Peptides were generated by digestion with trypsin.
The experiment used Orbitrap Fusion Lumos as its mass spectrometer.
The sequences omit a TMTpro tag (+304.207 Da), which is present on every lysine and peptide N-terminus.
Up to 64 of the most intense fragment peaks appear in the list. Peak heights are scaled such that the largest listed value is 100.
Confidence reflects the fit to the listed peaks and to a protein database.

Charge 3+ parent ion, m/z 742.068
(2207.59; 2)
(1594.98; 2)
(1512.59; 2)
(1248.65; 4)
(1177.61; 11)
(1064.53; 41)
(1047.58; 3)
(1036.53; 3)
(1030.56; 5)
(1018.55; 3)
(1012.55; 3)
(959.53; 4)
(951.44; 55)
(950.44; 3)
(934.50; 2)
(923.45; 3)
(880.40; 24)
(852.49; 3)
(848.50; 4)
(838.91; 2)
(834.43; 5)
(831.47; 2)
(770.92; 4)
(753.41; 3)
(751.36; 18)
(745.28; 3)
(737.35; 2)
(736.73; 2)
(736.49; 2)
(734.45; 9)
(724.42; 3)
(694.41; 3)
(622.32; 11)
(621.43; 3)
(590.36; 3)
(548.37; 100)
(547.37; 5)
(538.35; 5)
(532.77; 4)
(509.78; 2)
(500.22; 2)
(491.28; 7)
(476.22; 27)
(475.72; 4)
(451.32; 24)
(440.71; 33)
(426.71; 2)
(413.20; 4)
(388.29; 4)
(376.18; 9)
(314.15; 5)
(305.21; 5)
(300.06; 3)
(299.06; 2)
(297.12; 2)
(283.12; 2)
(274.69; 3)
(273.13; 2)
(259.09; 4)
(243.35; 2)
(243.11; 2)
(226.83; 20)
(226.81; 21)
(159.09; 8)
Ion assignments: 451.32 [y1+] | 548.37 [y2+] | 274.69 [y2++] | 734.45 [y3+] | 848.50 [y4+] | 1047.58 [y6+] | 491.28 [b2+] | 622.32 [b3+] | 751.36 [b4+] | 880.40 [b5+] | 951.44 [b6+] | 1064.53 [b7+] | 1177.61 [b8+] | 1248.65 [b9+] | 831.47 [y4-NH3+] | 959.53 [y5-NH3+] | 1030.56 [y6-NH3+] | 1036.53 [a7+] | 243.11 [internal QN] | 259.09 [internal EE] | 314.15 [internal AQN] | 500.22 [internal AQNW] | 159.09 [imm W] | 305.21 [whole tag]
Proposed sequence: GEMEEALIAQNWPK, 99%
Intensity explained: 63%
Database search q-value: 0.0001
Order not shown by the fragments: G1-E2